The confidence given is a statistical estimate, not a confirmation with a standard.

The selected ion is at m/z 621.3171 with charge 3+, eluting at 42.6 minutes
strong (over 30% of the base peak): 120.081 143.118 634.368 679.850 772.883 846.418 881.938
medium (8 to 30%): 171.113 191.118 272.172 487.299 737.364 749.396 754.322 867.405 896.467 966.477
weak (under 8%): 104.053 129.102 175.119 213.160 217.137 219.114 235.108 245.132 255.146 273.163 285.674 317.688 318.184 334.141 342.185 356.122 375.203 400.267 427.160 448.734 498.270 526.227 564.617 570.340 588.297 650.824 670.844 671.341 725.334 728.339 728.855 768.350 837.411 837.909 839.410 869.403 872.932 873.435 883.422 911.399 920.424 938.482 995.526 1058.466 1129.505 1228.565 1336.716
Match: VAFADPMLVFDFSKPR + a sodium ion in place of a proton (+21.982 Da) (site open)
Probability correct: 0.90
Source protein: Methyl-coenzyme M reductase subunit alpha (mcrA, Q6LWZ5)
Location: 514-529
Identified fragments: y1 = 175.119, y2 = 272.172, y3 = 400.267, y4 = 487.299, y5 = 634.368, y5^2+ = 317.688, y6 = 749.396, y6^2+ = 375.203, y7 = 896.467, y7^2+ = 448.734, y8 = 995.526, y8^2+ = 498.270, y11 = 1336.716, y12^2+ = 737.364, y13^2+ = 772.883, y14^2+ = 846.418, y14^3+ = 564.617, y15^2+ = 881.938, b2 = 171.113, b3 = 318.184, b5 = 526.227, b7 = 754.322, b8 = 867.405, b9 = 966.477, b11 = 1228.565, y2-NH3 = 255.146, y12-NH3^2+ = 728.855, y14-H2O^2+ = 837.411, y14-NH3^2+ = 837.909, y15-H2O^2+ = 872.932, a2 = 143.118, a8 = 839.410, a9 = 938.482, int(AF-CO) = 191.118, int(LV) = 213.160, int(ML-CO) = 217.137, int(AF) = 219.114, int(FS) = 235.108, int(ML) = 245.132, int(PML) = 342.185, int(FAD(+21.98)) = 356.122, int(AFAD(+21.98)) = 427.160, immonium M = 104.053, immonium F = 120.081, y15-H2O^2+ iso1 = 873.435

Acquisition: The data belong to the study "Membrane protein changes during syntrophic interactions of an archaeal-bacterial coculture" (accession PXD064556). The study covers Nitratidesulfovibrio vulgaris str. Hildenborough and Methanococcus maripaludis S2. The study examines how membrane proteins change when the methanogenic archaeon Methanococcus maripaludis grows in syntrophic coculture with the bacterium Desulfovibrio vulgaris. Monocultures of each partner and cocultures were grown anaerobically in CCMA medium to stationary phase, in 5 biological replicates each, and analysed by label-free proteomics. The sample: treatment: monoculture; material: whole cells; medium: CCMA medium, anaerobic, 37 °C; time: stationary phase. The proteins had been digested by trypsin. Note that the data were acquired on Orbitrap Exploris 480 with HCD fragmentation.